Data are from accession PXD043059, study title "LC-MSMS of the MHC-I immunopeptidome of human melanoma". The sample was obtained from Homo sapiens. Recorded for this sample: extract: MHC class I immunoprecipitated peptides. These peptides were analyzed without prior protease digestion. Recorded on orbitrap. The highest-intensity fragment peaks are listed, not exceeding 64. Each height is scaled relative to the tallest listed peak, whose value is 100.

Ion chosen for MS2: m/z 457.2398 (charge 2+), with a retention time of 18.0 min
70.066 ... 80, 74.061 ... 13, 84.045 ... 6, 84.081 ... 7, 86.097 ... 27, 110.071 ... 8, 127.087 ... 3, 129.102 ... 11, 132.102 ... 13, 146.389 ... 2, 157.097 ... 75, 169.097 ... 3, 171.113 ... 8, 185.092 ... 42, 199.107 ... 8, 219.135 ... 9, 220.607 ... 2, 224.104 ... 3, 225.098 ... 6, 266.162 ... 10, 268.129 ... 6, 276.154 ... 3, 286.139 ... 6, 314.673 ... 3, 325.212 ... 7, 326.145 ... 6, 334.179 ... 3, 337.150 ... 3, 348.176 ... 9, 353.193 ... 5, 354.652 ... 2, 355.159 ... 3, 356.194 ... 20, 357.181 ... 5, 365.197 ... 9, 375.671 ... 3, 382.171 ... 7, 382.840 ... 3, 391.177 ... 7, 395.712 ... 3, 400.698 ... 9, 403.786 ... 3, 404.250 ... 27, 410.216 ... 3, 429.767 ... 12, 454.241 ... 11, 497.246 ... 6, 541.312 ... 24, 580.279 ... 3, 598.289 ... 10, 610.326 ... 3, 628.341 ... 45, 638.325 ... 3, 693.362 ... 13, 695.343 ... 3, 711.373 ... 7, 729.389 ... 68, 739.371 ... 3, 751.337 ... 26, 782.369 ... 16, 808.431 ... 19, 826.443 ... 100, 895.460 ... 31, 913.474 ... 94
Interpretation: SPTSHKGSL
Assignment confidence: confident
PTMs: none
Formula: C38H64N12O14
Monoisotopic mass: 912.4665 Da
Precursor error: -1.6 ppm
Explained intensity: 81%
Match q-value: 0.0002
Measured neutral mass: 912.465 Da
Stretches of unproven order: none
Matched peaks:
  132.102 y1
  219.135 y2
  276.154 y3
  404.250 y4
  541.312 y5
  628.341 y6
  314.673 y6++
  729.389 y7
  365.197 y7++
  826.443 y8
  185.092 b2
  286.139 b3
  638.325 b6
  695.343 b7
  348.176 b7++
  782.369 b8
  610.326 y6-H2O
  711.373 y7-H2O
  356.194 y7-H2O++
  808.431 y8-H2O
  268.129 b3-H2O
  355.159 b4-H2O
  157.097 a2
  913.474 precursor
  171.113 int(PT-CO)
  199.107 int(PT)
  225.098 int(SH)
  266.162 int(HK)
  326.145 int(TSH)
  353.193 int(SHK)
  410.216 int(SHKG)
  454.241 int(TSHK)
  70.066 immonium P
  74.061 immonium T
  84.081 immonium K-NH3
  86.097 immonium L/I
  110.071 immonium H